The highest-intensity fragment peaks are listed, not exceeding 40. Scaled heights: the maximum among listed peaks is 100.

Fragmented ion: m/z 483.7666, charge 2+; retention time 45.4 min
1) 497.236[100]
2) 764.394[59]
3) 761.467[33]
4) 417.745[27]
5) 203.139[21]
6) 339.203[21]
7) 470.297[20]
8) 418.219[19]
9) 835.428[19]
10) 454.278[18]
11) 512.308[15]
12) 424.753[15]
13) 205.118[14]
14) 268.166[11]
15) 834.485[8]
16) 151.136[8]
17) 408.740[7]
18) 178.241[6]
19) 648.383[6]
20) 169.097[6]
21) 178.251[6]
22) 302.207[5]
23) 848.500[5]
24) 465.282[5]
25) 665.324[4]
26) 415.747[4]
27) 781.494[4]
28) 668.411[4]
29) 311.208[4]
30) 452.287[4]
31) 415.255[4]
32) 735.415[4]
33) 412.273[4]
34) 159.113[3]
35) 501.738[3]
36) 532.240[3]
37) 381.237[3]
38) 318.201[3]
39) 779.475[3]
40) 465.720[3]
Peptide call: SPPSQPAVAL [good]
Mods: none
Elemental formula: C43H71N11O14
Monoisotopic mass: 965.5182 Da
Intensity explained: 52%
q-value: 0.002
Source protein: Histone deacetylase complex subunit SAP130 (SAP130, Q9H0E3)
Protein positions: 732-741
Taxon: Homo sapiens
Observed mass: 965.519 Da
Residues whose order the peaks leave open: S1-Q5, P6-A7
Annotated peaks: 203.139 -> y2; 302.207 -> y3; 470.297 -> y5; 497.236 -> b5; 665.324 -> b7; 764.394 -> b8; 835.428 -> b9; 169.097 -> internal PA; 268.166 -> internal PAV; 339.203 -> internal PAVA

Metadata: The origin of the sample is Homo sapiens. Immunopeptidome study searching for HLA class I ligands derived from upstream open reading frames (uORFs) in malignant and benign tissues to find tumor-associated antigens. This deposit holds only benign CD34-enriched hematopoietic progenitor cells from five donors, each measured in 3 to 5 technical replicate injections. The sample: material: CD34-enriched hematopoietic progenitor cells from mobilized blood; clinical group: benign (no hematological malignancy); extract: HLA class I peptides (W6/32 immunoaffinity); method: nano-LC-MS/MS, Orbitrap Fusion Lumos, CID, positive. Sample preparation did not include digestion with a protease. Fragmentation type: CID.